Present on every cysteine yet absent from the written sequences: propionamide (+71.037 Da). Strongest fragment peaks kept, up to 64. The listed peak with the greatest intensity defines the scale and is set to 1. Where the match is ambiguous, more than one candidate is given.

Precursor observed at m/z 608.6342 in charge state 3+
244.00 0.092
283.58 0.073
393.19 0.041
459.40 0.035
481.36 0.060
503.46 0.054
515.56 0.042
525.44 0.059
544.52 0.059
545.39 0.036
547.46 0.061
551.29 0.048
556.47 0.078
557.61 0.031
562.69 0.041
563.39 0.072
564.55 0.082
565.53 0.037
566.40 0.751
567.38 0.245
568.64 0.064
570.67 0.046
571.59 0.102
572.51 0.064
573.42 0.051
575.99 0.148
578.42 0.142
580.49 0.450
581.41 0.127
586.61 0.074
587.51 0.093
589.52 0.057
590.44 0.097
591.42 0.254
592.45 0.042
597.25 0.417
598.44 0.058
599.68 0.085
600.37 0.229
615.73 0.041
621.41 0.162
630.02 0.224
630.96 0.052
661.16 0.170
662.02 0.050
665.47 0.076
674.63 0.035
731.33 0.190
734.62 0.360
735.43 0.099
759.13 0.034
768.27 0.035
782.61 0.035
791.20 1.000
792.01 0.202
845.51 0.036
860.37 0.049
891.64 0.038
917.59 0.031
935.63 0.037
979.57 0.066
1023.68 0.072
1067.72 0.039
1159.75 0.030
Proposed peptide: DQLM(ox)GLHYNAVPFFR - 0.99
Modified residues: oxidation on M4
Molecular formula: C84H122N22O22S
Monoisotopic mass: 1822.8825 Da
Mass error: -0.9 ppm
Intensity explained: 47%
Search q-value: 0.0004
Precursor neutral mass: 1822.881 Da
Fragment matches:
791.20 y13^2+
566.40 y4
580.49 b10^2+
734.62 y12^2+
567.38 y4 isotope
630.02 b11^2+
661.16 y11^2+
575.99 y9^2+
571.59 b10-18^2+
244.00 b2
665.47 y5
1159.75 b10

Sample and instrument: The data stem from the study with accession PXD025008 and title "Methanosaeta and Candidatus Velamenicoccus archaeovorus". The sample: run type: fraction series; organism: Methanosaeta and Candidatus Velamenicoccus archaeovorus (enrichment culture); material: cells; medium: methanogenic medium with limonene as carbon source; fraction: gel slice 01. Proteins were digested with trypsin. Which instrument and fragmentation? LTQ Orbitrap Velos and CID. Fragment m/z values are accurate only to about 0.5.